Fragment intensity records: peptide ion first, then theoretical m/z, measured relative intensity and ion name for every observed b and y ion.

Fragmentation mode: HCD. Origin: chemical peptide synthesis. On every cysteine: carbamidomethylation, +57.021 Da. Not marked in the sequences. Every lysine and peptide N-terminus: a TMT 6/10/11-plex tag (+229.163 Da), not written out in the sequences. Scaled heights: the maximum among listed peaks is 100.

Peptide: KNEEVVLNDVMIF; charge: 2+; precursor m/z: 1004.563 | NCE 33
1499.847	1.00 b9
1270.777	1.00 b7
1157.693	3.00 b6
1058.625	3.00 b5
959.556	2.00 b4
922.024	1.00 b12^2+
865.482	9.00 b11^2+
799.961	30.00 b10^2+
750.427	100.00 b9^2+
692.914	9.00 b8^2+
635.892	15.00 b7^2+
587.428	1.00 b1
579.350	25.00 b6^2+
279.170	3.00 y2

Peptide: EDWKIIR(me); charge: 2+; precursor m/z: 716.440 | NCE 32
1243.745	27.00 b6
1130.661	16.00 b5
1073.667	11.00 y6
1017.577	9.00 b4
958.640	37.99 y5
622.376	34.01 b6^2+
565.834	21.00 b5^2+
537.337	31.01 y6^2+
509.292	4.00 b4^2+
479.824	100.00 y5^2+
474.240	62.99 b2
415.303	4.00 y3
359.213	14.00 b1
302.219	8.00 y2
189.135	73.00 y1

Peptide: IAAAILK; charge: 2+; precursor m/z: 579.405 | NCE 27
815.555	37.99 y6
782.534	11.00 b6
744.518	18.01 y5
673.481	20.00 y4
669.450	25.00 b5
602.444	25.00 y3
556.366	27.00 b4
489.360	47.00 y2
485.328	37.99 b3
414.291	32.01 b2
376.276	54.00 y1
343.254	100.00 b1

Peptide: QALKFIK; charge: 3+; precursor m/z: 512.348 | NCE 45
1106.770	2.00 y5
1046.676	3.00 b5
993.686	6.00 y4
899.608	3.00 b4
636.428	64.01 y3
589.407	27.00 y6^2+
580.384	6.00 b6^2+
553.889	8.00 y5^2+
542.350	52.98 b3
523.842	18.99 b5^2+
497.347	10.00 y4^2+
489.360	46.00 y2
450.308	29.00 b4^2+
429.266	89.01 b2
376.276	89.01 y1
358.229	100.00 b1
120.081	12.00 imm. F

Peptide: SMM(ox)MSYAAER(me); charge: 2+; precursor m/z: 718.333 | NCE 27
1247.531	37.99 b9
1119.463	11.00 y9
1118.488	10.00 b8
1047.451	15.00 b7
988.423	7.00 y8
976.414	7.00 b6
841.387	11.00 y7
813.351	8.00 b5
726.319	10.00 b4
710.347	26.00 y6
623.315	11.00 y5
595.278	6.00 b3
448.243	18.99 b2
389.214	6.00 y3
317.202	25.00 b1
189.135	100.00 y1

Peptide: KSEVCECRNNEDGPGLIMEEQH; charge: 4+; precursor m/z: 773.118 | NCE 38
1274.622	1.00 b18^2+
1209.101	4.00 b17^2+
1191.644	2.00 b6
1152.559	24.00 b16^2+
1110.525	2.00 y10
1096.017	35.01 b15^2+
1053.503	2.00 y9
1018.980	17.00 b13^2+
990.469	35.01 b12^2+
932.956	3.00 b11^2+
902.571	2.00 b4
893.098	2.00 b19^3+
868.435	2.00 b10^2+
811.413	2.00 b9^2+
806.403	7.00 b17^3+
803.503	2.00 b3
786.345	3.00 y6
768.709	32.01 b16^3+
754.392	3.00 b8^2+
731.014	93.02 b15^3+
712.007	9.00 b14^3+
679.656	22.00 b13^3+
676.341	4.00 b7^2+
673.261	6.00 y5
660.649	52.98 b12^3+
622.306	3.00 b11^3+
596.326	9.00 b6^2+
587.428	6.00 b1
579.292	4.00 b10^3+
542.221	4.00 y4
531.805	5.00 b5^2+
527.255	1.00 y9^2+
451.789	6.00 b4^2+
413.178	5.00 y3
402.255	14.00 b3^2+
337.734	3.00 b2^2+
294.218	2.00 b1^2+
284.135	5.00 y2
156.077	100.00 y1

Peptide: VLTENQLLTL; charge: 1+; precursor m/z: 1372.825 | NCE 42
1027.599	1.00 b7
914.514	12.00 b6
786.456	27.00 b5
672.413	28.00 b4
543.370	29.00 b3
442.323	54.00 b2
329.239	100.00 b1
233.150	1.00 y2